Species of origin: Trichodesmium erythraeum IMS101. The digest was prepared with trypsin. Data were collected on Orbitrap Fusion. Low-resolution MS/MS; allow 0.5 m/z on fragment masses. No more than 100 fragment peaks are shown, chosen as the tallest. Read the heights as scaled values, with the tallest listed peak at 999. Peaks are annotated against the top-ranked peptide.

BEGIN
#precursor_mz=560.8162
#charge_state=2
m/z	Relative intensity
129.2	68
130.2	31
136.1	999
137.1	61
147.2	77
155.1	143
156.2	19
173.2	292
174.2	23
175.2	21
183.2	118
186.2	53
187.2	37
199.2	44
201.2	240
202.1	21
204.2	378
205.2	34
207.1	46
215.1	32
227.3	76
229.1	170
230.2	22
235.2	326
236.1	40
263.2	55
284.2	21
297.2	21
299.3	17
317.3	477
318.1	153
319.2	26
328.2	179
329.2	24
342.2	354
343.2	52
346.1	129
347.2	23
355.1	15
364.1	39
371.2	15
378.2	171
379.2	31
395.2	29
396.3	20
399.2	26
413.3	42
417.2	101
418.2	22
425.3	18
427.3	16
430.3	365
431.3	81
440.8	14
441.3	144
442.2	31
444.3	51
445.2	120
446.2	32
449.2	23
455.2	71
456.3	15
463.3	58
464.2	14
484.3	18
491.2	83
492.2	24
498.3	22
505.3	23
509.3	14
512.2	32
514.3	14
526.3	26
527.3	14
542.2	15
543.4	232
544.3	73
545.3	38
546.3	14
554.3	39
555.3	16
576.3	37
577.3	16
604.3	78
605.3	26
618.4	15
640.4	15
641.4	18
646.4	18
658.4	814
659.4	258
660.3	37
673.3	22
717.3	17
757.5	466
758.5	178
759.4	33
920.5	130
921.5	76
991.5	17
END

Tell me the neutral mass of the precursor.
In daltons, 1119.618, from (m/z − 1.00728) × 2.

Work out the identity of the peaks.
{"y1": 147.2, "y2": 204.2, "y3": 317.3, "y4": 430.3, "y5": 543.4, "y6": 658.4, "y7": 757.5, "y8": 920.5, "b2": 201.2, "b3": 364.1, "b4": 463.3, "y2-H2O": 186.2, "y4-NH3": 413.3, "y5-NH3": 526.3, "b2-H2O": 183.2, "b3-H2O": 346.1, "b4-H2O": 445.2, "b6-H2O": 673.3, "a2": 173.2, "Imm-Y": 136.1, "y4 M+1": 431.3, "b4 M+1": 464.2, "y5 M+1": 544.3, "y6 M+1": 659.4, "y7 M+1": 758.5, "y8 M+1": 921.5}

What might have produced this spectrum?
EAYVDILLGK
Confidence in the match: 0.99

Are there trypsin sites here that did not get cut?
Missed sites: 0.

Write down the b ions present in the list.
b2, b3 and b4.

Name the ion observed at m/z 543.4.
Identity of m/z 543.4: y5 - the last 5 residues (ILLGK), charge 1+.